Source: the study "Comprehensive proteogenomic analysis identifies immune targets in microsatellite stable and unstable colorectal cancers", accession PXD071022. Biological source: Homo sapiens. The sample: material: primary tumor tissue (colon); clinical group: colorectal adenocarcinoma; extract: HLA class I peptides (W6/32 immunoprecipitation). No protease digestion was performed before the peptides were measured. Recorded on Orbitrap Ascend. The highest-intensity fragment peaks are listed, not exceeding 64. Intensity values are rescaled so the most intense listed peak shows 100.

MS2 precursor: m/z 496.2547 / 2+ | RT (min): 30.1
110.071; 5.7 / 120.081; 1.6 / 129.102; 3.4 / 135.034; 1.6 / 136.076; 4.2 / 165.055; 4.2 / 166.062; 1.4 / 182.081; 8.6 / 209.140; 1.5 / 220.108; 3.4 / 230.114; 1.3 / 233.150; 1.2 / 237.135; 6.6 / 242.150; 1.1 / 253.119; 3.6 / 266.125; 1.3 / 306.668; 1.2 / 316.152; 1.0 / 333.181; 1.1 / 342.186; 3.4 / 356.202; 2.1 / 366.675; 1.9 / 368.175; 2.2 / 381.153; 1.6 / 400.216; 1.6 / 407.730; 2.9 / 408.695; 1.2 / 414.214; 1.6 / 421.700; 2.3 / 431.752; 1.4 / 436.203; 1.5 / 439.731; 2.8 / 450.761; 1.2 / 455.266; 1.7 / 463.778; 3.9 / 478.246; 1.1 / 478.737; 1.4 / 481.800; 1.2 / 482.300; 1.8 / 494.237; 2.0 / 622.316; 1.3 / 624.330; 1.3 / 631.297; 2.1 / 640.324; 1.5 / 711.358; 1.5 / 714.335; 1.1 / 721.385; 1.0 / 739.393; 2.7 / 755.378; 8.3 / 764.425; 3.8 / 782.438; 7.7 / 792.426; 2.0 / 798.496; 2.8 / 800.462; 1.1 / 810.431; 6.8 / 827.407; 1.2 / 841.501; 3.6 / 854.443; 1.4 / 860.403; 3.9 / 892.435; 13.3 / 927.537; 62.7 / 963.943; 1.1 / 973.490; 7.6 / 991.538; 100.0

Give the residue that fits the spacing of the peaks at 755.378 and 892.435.
The distance between the peaks is 137.057, which fits the residue mass of histidine (H), 137.059.

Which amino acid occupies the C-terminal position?
Y = tyrosine.

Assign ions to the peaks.
y1+: 182.081
y2+: 253.119
y6+: 624.330
y7+: 755.378
y8+: 892.435
b2+: 237.135
b3+: 368.175
b6+: 640.324
b7+: 739.393
b8+: 810.431
b6-H2O+: 622.316
b7-H2O+: 721.385
b8-H2O+: 792.426
a2+: 209.140
a8+: 782.438
imm(H): 110.071
imm(Y): 136.076

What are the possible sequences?
VHMKGSVAY, probability 99%

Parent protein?
ATP-binding cassette sub-family C member 3 (ABCC3, O15438), residues 685 to 693.

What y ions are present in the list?
y1, y2, y6, y7 and y8.

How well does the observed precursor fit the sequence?
m/z calculated: 496.2551. Resulting error: -0.8 ppm.